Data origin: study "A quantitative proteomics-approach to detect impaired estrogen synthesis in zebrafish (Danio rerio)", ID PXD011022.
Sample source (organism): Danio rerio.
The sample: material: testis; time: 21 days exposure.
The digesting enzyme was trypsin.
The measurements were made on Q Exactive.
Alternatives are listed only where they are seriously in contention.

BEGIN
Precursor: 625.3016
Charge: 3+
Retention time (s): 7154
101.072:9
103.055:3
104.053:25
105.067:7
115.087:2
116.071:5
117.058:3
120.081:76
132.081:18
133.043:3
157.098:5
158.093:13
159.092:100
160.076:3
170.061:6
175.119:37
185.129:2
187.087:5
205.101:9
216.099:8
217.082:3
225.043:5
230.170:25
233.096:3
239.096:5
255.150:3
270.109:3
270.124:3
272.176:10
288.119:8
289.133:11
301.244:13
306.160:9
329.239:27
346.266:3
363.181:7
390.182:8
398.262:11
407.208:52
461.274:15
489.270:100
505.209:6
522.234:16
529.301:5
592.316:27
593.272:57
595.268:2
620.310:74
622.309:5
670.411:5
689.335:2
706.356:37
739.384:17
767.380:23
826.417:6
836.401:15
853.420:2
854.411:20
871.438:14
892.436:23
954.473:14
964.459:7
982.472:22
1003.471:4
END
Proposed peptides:
* [+229.1629]-VC[+57.0215]MFSQWIADTMR (confident, 99%)
Bonds covered: 12 of 12; Neutral mass: 1872.883 Da; Residues whose order the peaks leave open: none
Peak assignments: 175.119: y1 | 306.160: y2 | 407.208: y3 | 522.234: y4 | 593.272: y5 | 706.356: y6 | 892.436: y7 | 329.239: b1 | 489.270: b2 | 620.310: b3 | 767.380: b4 | 854.411: b5 | 982.472: b6 | 158.093: y1-17 | 289.133: y2-17 | 390.182: y3-17 | 505.209: y4-17 | 689.335: y6-17 | 1003.471: y8-17 | 836.401: b5-18 | 964.459: b6-18 | 301.244: a1 | 461.274: a2 | 592.316: a3 | 739.384: a4 | 826.417: a5 | 954.473: a6 | 185.129: int IA | 205.101: int TM-28 | 216.099: int SQ | 217.082: int DT | 233.096: int TM | 270.109: int ADT-18 | 288.119: int ADT | 101.072: imm(Q) | 104.053: imm(M) | 120.081: imm(F) | 133.043: imm(C(cam)) | 159.092: imm(W) | 230.170: tag ion